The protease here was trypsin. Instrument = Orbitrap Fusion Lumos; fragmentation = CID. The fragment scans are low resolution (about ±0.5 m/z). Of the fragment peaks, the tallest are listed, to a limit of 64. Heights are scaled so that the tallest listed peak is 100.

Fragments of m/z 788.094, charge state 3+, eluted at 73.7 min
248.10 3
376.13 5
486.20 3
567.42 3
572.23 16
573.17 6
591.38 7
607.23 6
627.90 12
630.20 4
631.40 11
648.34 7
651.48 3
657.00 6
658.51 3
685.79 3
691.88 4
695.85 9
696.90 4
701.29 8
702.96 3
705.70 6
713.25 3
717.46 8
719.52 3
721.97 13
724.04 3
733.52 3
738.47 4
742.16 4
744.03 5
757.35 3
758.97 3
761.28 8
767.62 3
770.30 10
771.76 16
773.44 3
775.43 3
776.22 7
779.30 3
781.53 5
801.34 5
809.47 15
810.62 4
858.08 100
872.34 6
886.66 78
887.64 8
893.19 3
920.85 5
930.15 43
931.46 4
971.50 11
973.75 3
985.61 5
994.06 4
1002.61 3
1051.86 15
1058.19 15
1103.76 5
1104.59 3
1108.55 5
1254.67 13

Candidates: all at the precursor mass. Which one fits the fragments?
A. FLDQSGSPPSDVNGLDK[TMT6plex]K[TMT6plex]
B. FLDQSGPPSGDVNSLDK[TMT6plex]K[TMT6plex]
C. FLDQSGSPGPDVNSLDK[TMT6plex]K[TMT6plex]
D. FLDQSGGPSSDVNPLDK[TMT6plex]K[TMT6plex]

B - FLDQSGPPSGDVNSLDK[TMT6plex]K[TMT6plex]. Count of matched b and y ions: 11 for A, 14 for B, 11 for C and 11 for D.

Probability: 99%
Assigned peaks: 486.20 (b4-H2O), 630.20 (b6-H2O), 631.40 (y7++ or b6-NH3), 648.34 (b6), 717.46 (y9++), 733.52 (y2), 809.47 (y11++), 858.08 (y12++), 886.66 (y13++), 930.15 (y14++), 1051.86 (y16++)